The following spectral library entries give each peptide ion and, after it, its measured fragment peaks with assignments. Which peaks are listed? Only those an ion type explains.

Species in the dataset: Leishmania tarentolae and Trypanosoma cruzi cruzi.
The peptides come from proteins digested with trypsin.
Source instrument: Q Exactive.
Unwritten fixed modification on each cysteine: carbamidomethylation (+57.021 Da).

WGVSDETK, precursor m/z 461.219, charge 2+
72.081 358 imm(V)
74.060 113 imm(T)
84.081 98 imm(K-NH3)
129.102 187 y(1)-H2O
130.086 213 y(1)-NH3
147.112 205 y(1)
159.091 999 imm(W)
244.107 125 b(2)
248.160 342 y(2)
377.203 100 y(3)
452.705 168 parent-NH3^2
579.260 275 y(5)
678.322 85 y(6)
735.350 531 y(7)
Est. probability: 99%

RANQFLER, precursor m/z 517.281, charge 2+
84.045 90 imm(E-H2O)
86.097 131 imm(L/I)
102.055 76 imm(E)
112.087 166 imm(R-NH3)
120.081 175 imm(F)
157.108 164 y(1)-H2O
158.092 121 y(1)-NH3
175.119 862 y(1)
287.135 132 y(2)-NH3
470.248 189 b(4)
508.767 999 parent-NH3^2
617.317 212 b(5)
730.395 190 b(6)
806.412 84 y(6)
859.442 349 b(7)
877.448 238 y(7)
Est. probability: 99%

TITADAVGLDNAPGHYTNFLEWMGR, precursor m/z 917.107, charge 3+
215.139 839 b(2)
226.119 142 APG internal
232.140 186 y(2)
258.108 63 ADA internal
270.108 60 TAD-H2O internal
286.139 64 DAV internal
288.119 407 TAD internal
298.176 243 b(3)-H2O
316.187 232 b(3)
343.160 57 LDN internal
359.156 295 TADA internal
363.180 146 y(3)
369.214 151 b(4)-H2O
484.241 129 b(5)-H2O
502.252 90 b(5)
549.261 290 y(4)
555.277 188 b(6)-H2O
573.291 101 b(6)
654.347 75 b(7)-H2O
678.304 159 y(5)
727.339 83 y(11)^2
791.390 140 y(6)
804.375 459 y(13)^2
839.898 113 y(14)^2
896.919 136 y(15)^2
938.447 86 y(7)
954.430 96 y(16)^2
1010.971 74 y(17)^2
1030.980 84 y(18)-NH3^2
1039.483 523 y(18)^2
1052.504 135 y(8)
1089.018 210 y(19)^2
1124.532 164 y(20)^2
1153.548 301 y(9)
1182.051 169 y(21)^2
1217.574 86 y(22)^2
1259.597 69 b(23)^2
1268.097 264 y(23)^2
1316.611 387 y(10)
1453.687 109 y(11)
1510.693 120 y(12)
1607.745 999 y(13)
1678.795 101 y(14)
1792.839 67 y(15)
1907.860 93 y(16)
Est. probability: 99%

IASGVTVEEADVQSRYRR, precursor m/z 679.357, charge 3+
157.133 299 a(2)
175.118 688 y(1)
185.128 348 b(2)
244.128 69 SGV internal
315.165 134 VQS internal
329.183 80 b(4)
482.774 257 y(7)^2
575.802 103 y(9)^2
640.323 121 y(10)^2
695.841 129 y(11)-H2O^2
704.849 313 y(11)^2
754.381 315 y(12)^2
795.898 193 y(13)-H2O^2
796.398 211 y(13)-NH3^2
804.907 839 y(13)^2
805.408 999 y(13)^2 iso1
882.958 149 y(15)^2
883.454 192 y(15)^2 iso1
917.469 92 y(16)-H2O^2
917.959 289 y(16)-NH3^2
926.466 479 y(16)^2
926.966 777 y(16)^2 iso1
953.478 148 y(17)-NH3^2
961.976 345 y(17)^2
Est. probability: 99%